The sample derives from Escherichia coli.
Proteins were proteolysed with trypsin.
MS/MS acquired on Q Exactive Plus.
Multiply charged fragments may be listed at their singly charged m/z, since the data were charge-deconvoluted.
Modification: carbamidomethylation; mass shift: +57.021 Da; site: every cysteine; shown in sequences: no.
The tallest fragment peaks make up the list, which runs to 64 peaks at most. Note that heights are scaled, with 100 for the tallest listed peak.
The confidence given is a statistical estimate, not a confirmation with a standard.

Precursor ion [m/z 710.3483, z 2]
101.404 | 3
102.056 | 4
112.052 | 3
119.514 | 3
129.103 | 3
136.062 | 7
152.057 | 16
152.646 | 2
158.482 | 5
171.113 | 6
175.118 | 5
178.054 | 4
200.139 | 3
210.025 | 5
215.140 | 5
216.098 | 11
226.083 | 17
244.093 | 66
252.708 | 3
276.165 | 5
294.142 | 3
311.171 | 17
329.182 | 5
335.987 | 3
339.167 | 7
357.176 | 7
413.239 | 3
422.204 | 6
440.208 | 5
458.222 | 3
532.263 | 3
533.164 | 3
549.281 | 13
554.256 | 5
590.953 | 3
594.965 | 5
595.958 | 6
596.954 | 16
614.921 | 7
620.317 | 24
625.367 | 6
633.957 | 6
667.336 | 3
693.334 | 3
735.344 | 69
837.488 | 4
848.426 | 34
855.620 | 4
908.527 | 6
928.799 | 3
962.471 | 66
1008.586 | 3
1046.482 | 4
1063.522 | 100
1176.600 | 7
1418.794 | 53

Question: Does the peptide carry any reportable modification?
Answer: No, there is none to report.

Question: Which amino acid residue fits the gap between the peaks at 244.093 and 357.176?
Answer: Measured gap 113.083 versus residue mass 113.084: a match to leucine or isoleucine (L/I).

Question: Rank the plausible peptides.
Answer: ENITNLDACITR (very strong, 99%)

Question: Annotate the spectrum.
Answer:
ion	m/z
a1	102.056
y1	175.118
internal-IT	215.140
a2	216.098
b2-H2O	226.083
b2	244.093
y2	276.165
a3	329.182
b3-H2O	339.167
b3	357.176
b4-H2O	440.208
b4	458.222
y9++	532.263
y4	549.281
b5-H2O	554.256
y5	620.317
b6-H2O	667.336
y6	735.344
y7	848.426
y8	962.471
y9-NH3	1046.482
y9	1063.522
y10	1176.600

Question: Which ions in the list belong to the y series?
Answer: y1, y2, y4, y5, y6, y7, y8, y9 and y10.

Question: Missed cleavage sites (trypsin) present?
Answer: The peptide contains none.